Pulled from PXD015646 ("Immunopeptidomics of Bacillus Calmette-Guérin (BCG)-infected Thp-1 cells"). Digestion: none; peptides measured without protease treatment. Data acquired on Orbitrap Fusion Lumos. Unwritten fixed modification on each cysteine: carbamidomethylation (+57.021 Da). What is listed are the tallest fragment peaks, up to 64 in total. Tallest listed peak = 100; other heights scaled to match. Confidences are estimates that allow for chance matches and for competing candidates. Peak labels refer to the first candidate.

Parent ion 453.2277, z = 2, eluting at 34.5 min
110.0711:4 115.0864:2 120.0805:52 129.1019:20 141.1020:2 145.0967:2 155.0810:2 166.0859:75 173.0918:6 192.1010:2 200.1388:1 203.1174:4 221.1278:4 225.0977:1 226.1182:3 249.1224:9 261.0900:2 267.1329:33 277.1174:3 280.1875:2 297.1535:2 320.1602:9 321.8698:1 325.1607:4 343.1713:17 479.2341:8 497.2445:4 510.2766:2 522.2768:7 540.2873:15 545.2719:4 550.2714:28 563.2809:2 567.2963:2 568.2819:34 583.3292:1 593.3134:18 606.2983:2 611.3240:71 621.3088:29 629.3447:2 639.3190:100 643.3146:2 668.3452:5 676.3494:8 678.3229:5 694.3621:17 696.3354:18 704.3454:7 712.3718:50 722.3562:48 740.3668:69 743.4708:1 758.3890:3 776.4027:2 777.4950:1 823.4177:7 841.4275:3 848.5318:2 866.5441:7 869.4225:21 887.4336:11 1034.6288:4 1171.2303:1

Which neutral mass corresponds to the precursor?
904.441 Da, the result of (m/z minus 1.00728) times 2.

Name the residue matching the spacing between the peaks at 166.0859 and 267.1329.
They sit 101.0470 apart, and that matches threonine (T) (residue mass 101.0477).

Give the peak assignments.
639.3190,b7+
166.0859,y1+
611.3240,a7+
740.3668,b8+
120.0805,imm(F)
712.3718,a8+
722.3562,b8-H2O+
568.2819,b6+
267.1329,y2+
621.3088,b7-H2O+
550.2714,b6-H2O+
343.1713,b3+
540.2873,a6+
249.1224,y2-H2O+
320.1602,b7++
479.2341,b5-H2O+
173.0918,int(AT)
325.1607,b3-H2O+
497.2445,b5+
545.2719,y6-H2O+
758.3890,y8-H2O+
226.1182,int(PGA)
145.0967,int(AT-CO)
297.1535,int(PGAA)
155.0810,int(PG)
776.4027,y8+
563.2809,y6+

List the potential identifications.
EGRPGAATF [0.99]